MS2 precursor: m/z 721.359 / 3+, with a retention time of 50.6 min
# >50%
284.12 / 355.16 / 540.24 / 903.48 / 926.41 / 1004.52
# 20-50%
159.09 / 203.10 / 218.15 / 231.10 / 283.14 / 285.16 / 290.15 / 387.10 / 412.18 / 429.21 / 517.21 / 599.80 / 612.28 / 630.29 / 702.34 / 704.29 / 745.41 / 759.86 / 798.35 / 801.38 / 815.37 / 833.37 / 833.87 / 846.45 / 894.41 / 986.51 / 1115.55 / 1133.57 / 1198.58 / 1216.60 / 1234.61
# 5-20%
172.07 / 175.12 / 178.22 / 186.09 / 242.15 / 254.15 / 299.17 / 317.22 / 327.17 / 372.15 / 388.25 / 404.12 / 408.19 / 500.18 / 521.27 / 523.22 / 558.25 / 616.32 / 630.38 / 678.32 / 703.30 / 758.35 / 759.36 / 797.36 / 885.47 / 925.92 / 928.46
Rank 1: QDC[+57.0215]IIQGLTETGTDLEAVAK (secure)
PTMs: carbamidomethylation on C3
Intensity explained: 38%
Cleavages seen: 15 of 19
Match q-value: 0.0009
Protein match: eIF5-mimic protein 2 (BZW1, Q7L1Q6)
Protein positions: 33-52
Specificity: one end was not made by the enzyme
Annotation:
m/z 218.15: y2+
m/z 242.15: internal AVA
m/z 299.17: internal IQG
m/z 317.22: y3+
m/z 387.10: b3-NH3+
m/z 388.25: y4+
m/z 404.12: b3+
m/z 500.18: b4-NH3+
m/z 517.21: b4+
m/z 612.28: b5-H2O+
m/z 630.29: b5+
m/z 630.38: y6+
m/z 745.41: y7+
m/z 758.35: b6+
m/z 797.36: b7-H2O+
m/z 798.35: b7-NH3+
m/z 815.37: b7+
m/z 846.45: y8+
m/z 885.47: y9-H2O+
m/z 903.48: y9+
m/z 928.46: b8+
m/z 986.51: y10-H2O+
m/z 1004.52: y10+
m/z 1115.55: y11-H2O+
m/z 1133.57: y11+
m/z 1216.60: y12-H2O+
m/z 1234.61: y12+

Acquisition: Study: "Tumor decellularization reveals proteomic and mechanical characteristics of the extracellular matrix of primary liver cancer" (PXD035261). Taxon: Homo sapiens. Proteolysis was carried out with trypsin. Peptides were fragmented with HCD and the spectra were recorded on Orbitrap Fusion Lumos.